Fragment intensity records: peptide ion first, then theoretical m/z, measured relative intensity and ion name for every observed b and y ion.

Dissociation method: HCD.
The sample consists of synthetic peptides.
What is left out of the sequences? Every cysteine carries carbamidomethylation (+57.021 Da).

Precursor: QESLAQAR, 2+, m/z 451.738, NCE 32
175.119 14 y1
246.156 14 y2
258.108 6 b2
345.140 1 b3
374.215 29 y3
445.252 100 y4
558.336 25 y5
645.368 95 y6
774.410 14 y7

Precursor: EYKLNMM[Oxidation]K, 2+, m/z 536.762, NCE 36
147.113 69 y1
294.148 54 y2
390.709 24 y6++
425.189 43 y3
472.241 16 y7++
539.232 64 y4
648.335 6 b5
652.316 100 y5
779.376 6 b6
780.411 50 y6

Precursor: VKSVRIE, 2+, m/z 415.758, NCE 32
228.171 3 b2
366.224 10 y6++
417.246 2 y3
516.314 7 y4
603.346 100 y5
731.441 15 y6

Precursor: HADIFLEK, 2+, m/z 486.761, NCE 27
147.113 79 y1
209.103 70 b2
276.155 45 y2
292.645 2 b5++
324.130 30 b3
349.187 5 b6++
389.239 20 y3
413.708 1 b7++
437.214 35 b4
536.308 14 y4
584.283 89 b5
649.392 22 y5
697.367 77 b6
764.419 75 y6
826.409 53 b7
835.456 100 y7

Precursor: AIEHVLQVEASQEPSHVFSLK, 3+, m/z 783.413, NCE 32
147.113 17 y1
185.128 7 b2
260.197 5 y2
347.229 10 y3
365.716 3 y6++
396.224 15 b7++
409.232 3 y7++
445.758 12 b8++
451.230 29 b4
457.758 25 y8++
494.297 18 y4
510.280 20 b9++
545.798 7 b10++
550.298 40 b5
589.314 5 b11++
593.366 10 y5
629.825 9 y11++
663.382 28 b6
665.344 7 y12++
717.865 3 b13++
729.865 3 y13++
730.425 8 y6
779.399 6 y14++
791.441 46 b7
817.457 9 y7
843.428 4 y15++
878.437 5 b16++
890.509 34 b8
899.970 10 y16++
914.509 100 y8
927.971 4 b17++
949.505 5 y17++
1001.505 3 b18++
1018.034 5 y18++
1019.552 22 b9
1043.552 25 y9
1082.555 2 y19++
1090.589 16 b10
1171.611 8 y10
1177.621 6 b11
1258.643 16 y11
1329.680 12 y12
1434.722 7 b13
1458.722 6 y13
1557.791 2 y14

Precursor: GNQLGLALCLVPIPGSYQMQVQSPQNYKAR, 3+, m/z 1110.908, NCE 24
172.072 4 b2
175.119 4 y1
246.156 4 y2
300.130 24 b3
374.251 2 y3
413.214 15 b4
438.738 1 y7++
470.236 6 b5
482.254 2 y8++
537.314 1 y4
583.320 18 b6
595.817 2 y10++
651.357 1 y5
654.357 17 b7
767.441 18 b8
876.469 9 y7
927.472 7 b9
963.501 9 y8
991.481 55 y17++
1040.556 10 b10
1048.023 1 y18++
1091.559 6 y9
1096.549 100 y19++
1139.624 22 b11
1146.084 28 y20++
1190.628 2 y10
1202.626 13 y21++
1282.641 26 y22++
1318.686 2 y11
1339.183 21 y23++
1349.761 5 b13
1374.702 16 y24++
1431.244 2 y25++
1449.727 1 y12
1459.754 7 y26++
1981.955 2 y17

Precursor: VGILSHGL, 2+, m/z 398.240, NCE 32
132.102 9 y1
157.097 24 b2
270.181 6 b3
326.182 100 y3
413.214 64 y4
526.298 55 y5
639.382 15 y6
696.404 69 y7

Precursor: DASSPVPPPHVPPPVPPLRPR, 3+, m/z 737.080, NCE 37
175.119 18 y1
187.071 30 b2
272.172 3 y2
274.103 10 b3
361.135 2 b4
368.235 41 y6++
458.188 8 b5
514.822 25 y9++
557.257 2 b6
563.348 68 y10++
612.882 5 y11++
638.410 5 y5
729.938 33 y13++
735.462 34 y6
778.465 38 y14++
826.991 100 y15++
876.525 8 y16++
925.052 26 y17++
931.584 13 y8
968.568 8 y18++
1012.084 8 y19++
1028.636 4 y9
1125.689 64 y10
1458.869 7 y13

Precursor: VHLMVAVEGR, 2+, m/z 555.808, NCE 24
232.140 9 y2
237.135 97 b2
350.219 48 b3
361.183 4 y3
460.251 5 y4
481.259 14 b4
506.274 62 y9++
531.289 23 y5
580.328 13 b5
630.357 23 y6
651.365 5 b6
750.433 3 b7
761.397 48 y7
874.482 100 y8
879.476 3 b8

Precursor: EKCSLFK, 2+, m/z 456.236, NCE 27
147.113 57 y1
258.145 5 b2
294.181 49 y2
391.715 36 y6++
407.265 12 y3
418.175 6 b3
494.297 34 y4
618.292 6 b5
654.328 100 y5
765.360 10 b6
782.423 6 y6

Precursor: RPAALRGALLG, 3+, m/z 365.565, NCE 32
189.123 10 y2
325.198 1 b3
333.214 7 b6++
361.725 12 b7++
396.235 2 b4
397.243 81 b8++
453.785 100 b9++
509.319 2 b5
510.327 6 b10++
793.479 6 b8
906.563 2 b9

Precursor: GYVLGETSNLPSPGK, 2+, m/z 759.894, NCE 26
147.113 2 y1
204.134 2 y2
221.092 43 b2
301.187 38 y3
320.160 84 b3
388.219 8 y4
433.245 9 b4
485.272 59 y5
490.266 4 b5
598.356 8 y6
600.317 13 y12++
619.309 5 b6
649.851 5 y13++
712.399 8 y7
720.356 3 b7
799.431 17 y8
807.388 1 b8
900.479 30 y9
921.431 2 b9
1029.521 18 y10
1034.515 13 b10
1086.543 100 y11
1131.568 1 b11
1199.627 44 y12
1218.600 3 b12
1298.695 4 y13

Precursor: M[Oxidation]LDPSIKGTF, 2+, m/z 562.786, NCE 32
166.086 22 y1
261.127 77 b2
267.134 6 y2
324.155 2 y3
375.213 14 y7++
376.154 60 b3
452.250 52 y4
560.238 2 b5
565.334 12 y5
652.366 9 y6
673.323 3 b6
749.419 100 y7
858.439 4 b8
864.446 21 y8
959.487 3 b9
977.530 3 y9

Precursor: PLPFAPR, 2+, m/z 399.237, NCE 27
211.144 15 b2
272.172 2 y2
294.169 49 y5++
343.209 9 y3
350.711 1 y6++
490.277 15 y4
587.330 100 y5
700.414 3 y6